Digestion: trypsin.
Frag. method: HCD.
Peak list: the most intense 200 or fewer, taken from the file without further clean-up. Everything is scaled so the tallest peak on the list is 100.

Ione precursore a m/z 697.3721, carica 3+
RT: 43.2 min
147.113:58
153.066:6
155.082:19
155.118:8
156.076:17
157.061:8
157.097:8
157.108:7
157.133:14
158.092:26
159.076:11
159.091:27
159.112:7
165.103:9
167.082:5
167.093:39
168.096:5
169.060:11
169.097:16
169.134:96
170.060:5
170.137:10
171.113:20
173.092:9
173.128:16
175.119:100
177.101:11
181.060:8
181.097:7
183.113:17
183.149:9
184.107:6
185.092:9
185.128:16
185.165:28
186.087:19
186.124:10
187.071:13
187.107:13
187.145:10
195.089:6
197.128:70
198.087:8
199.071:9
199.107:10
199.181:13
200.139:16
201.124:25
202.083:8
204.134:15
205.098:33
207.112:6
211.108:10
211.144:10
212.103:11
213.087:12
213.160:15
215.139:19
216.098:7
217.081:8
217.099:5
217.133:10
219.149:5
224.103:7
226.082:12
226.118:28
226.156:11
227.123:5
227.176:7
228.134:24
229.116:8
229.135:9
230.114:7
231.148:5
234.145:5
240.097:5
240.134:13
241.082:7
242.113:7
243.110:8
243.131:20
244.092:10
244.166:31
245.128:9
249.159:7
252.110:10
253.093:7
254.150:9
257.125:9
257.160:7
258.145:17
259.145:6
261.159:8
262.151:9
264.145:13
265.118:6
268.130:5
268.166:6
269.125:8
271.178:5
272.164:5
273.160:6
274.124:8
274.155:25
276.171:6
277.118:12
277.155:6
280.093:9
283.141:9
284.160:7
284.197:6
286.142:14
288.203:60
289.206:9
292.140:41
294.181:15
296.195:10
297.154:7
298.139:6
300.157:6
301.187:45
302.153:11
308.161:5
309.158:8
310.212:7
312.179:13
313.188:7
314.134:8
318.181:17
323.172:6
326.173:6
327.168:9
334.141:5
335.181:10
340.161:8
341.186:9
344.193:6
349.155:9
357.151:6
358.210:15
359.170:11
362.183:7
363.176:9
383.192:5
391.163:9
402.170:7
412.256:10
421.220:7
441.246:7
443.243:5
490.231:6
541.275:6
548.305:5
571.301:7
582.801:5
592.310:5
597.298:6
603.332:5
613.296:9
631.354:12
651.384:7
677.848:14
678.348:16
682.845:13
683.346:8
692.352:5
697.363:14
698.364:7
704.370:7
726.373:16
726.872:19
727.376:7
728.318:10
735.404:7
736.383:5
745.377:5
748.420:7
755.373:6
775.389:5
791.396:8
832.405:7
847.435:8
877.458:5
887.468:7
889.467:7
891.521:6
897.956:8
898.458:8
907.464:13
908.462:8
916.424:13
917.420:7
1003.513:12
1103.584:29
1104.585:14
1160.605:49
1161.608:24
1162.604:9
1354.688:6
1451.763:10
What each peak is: y1 at 175.119, y6 at 631.354, y8 at 907.464, y10 at 1103.584, y11 at 1160.605, y12 at 1354.688, y12++ at 677.848, y13++ at 726.373, y16++ at 897.956, b2 at 197.128, b3 at 296.195, y1-H2O at 157.108, y1-NH3 at 158.092, y15-H2O++ at 832.405, a2 at 169.134, GPV internal at 254.150, PVL internal at 310.212, PH(cam)GPVF internal at 692.352, a2 isotope at 170.137, y12++ isotope at 678.348, y13++ isotope at 726.872, y13++ 2nd isotope at 727.376, y16++ isotope at 898.458, y8 isotope at 908.462, y10 isotope at 1104.585, y11 isotope at 1161.608, y11 2nd isotope at 1162.604
Match: VPVLETPH(cam)GPVFESNAIAR
Confidence: highly likely
Close rivals: none close
Mods: carbamidomethylation on H8
Calculated mass: 2089.0956 Da
Bonds covered: 9 of 18
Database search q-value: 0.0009
Order not fixed by the main ion series: V1-P2, L4-T6, P10-V11, F12-E13, S14-A18